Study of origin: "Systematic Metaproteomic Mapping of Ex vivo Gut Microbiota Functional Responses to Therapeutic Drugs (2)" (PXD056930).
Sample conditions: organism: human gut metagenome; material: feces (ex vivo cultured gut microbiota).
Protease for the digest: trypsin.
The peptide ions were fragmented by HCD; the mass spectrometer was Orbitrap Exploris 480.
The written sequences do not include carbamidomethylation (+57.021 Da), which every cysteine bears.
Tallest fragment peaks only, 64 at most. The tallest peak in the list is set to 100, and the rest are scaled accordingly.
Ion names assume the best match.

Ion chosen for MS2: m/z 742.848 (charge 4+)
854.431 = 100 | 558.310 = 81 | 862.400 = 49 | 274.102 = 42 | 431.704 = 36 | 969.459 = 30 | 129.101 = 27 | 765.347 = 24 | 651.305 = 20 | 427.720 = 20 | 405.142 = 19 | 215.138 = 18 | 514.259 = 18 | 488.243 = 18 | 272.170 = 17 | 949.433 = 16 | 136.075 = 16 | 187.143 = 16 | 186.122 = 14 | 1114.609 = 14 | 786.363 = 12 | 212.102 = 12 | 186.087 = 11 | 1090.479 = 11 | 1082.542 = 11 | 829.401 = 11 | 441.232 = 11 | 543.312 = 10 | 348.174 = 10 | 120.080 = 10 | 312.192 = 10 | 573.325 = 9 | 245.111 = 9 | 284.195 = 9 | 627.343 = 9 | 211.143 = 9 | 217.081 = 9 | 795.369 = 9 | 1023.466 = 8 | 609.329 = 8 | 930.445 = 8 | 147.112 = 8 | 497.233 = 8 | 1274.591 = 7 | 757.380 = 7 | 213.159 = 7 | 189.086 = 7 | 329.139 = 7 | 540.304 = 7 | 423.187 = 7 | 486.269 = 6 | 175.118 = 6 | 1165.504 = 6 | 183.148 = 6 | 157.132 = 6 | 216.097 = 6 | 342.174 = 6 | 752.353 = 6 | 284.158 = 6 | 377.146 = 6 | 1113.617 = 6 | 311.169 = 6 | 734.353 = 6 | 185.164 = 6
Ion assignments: 245.111 y2 +PE; 488.243 y4 +SR; 651.305 y5 +Y; 765.347 y6 +N; 862.400 y7 +P; 431.704 y7++; 949.433 y8 +S; 1165.504 y10 +SE; 215.138 b2 +IT; 1274.591 b12; 795.369 b15++ +DVT; 423.187 y7-NH3++; 311.169 b3-H2O; 786.363 b15-H2O++; 187.143 a2; 342.174 internal NAGV; 136.075 immonium Y
Putative peptide: ITNAGVMESHPHDVTITSESPNYSRPE
Match confidence: 0.90
Modified residues: none
Elemental formula: C125H194N36O46S
Calculated mass: 2967.3669 Da
Intensity explained: 29%
Bond coverage: 10 of 26
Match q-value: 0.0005